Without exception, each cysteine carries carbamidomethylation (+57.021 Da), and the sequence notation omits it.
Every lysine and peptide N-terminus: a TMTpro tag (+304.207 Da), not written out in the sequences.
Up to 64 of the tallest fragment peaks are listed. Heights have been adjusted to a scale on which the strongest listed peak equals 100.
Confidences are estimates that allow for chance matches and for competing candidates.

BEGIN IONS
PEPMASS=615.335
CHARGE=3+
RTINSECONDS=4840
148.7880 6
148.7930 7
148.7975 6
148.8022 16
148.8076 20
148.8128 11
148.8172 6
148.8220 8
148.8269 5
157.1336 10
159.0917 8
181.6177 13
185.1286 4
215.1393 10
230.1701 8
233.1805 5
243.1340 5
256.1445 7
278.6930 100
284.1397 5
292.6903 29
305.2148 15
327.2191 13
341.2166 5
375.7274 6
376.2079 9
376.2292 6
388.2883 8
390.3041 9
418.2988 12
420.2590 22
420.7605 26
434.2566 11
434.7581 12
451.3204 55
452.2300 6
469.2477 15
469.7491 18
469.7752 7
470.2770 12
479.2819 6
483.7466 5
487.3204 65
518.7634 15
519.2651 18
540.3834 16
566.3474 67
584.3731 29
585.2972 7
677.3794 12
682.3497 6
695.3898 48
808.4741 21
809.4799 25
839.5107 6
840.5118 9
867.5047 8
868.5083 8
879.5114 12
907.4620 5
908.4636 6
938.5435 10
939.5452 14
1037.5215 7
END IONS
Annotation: 451.3204 y1+; 566.3474 y2+; 695.3898 y3+; 808.4741 y4+; 879.5114 y5+; 418.2988 b1+; 585.2972 b2+; 682.3497 b3+; 677.3794 y3-H2O+; 487.3204 b2-H3PO4+; 584.3731 b3-H3PO4+; 867.5047 b5-H3PO4+; 938.5435 b6-H3PO4+; 390.3041 a1+; 452.2300 internal PPWA; 159.0917 immonium W; 305.2148 whole tag; 868.5083 b5-H3PO4+ 13C
Sequences that fit:
1) IS[+79.9663]PPWALEDK	0.99
Modifications: phosphorylation on S2 | Elemental formula: C70[13C]14H133N14[15N]4O25P | Explained intensity: 40% | Bonds covered: 8 of 9 | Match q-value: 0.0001 | Organism: Mus musculus | Measured neutral mass: 1842.983 Da

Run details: Organism: Mus musculus. Sample conditions: strain: C57BL/6J; material: substantia nigra; extract: phosphopeptide enrichment (Fe-NTA); method: TMTpro multiplex, Orbitrap LC-MS/MS; mixed conditions: alpha-synuclein monomer or preformed fibril injection, normoxia (21% oxygen) or hypoxia (11% oxygen). Peptides were generated by digestion with trypsin. Fragmentation was done with HCD.